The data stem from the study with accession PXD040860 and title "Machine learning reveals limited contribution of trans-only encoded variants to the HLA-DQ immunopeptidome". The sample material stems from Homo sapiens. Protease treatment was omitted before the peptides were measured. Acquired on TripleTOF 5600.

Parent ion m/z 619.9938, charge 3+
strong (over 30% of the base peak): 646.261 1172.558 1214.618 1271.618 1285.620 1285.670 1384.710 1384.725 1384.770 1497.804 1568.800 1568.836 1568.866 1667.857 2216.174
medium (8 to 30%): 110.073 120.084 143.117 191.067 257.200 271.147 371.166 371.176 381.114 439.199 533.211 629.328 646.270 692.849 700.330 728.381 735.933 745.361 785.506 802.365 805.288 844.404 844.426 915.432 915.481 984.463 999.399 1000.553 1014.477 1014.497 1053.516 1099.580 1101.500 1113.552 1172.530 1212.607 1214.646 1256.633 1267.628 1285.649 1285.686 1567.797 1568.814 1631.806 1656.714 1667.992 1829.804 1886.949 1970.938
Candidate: RDKDTELGIADAVIAVDG [99%]
PTMs: none; Molecular formula: C78H132N22O30; Theoretical neutral mass: 1856.9480 Da; Precursor mass error: +6.2 ppm; Bonds covered: 10 of 17; Species: Homo sapiens
Annotated peaks: 191.067 y2 | 692.849 b13++ | 745.361 b6 | 915.432 b8 | 1000.553 y11 | 1099.580 b10 | 1214.618 b11 | 1267.628 b12-H2O | 1285.649 b12 | 1384.710 b13 | 1497.804 b14 | 1568.814 y16-H2O | 1568.836 b15 | 1667.857 b16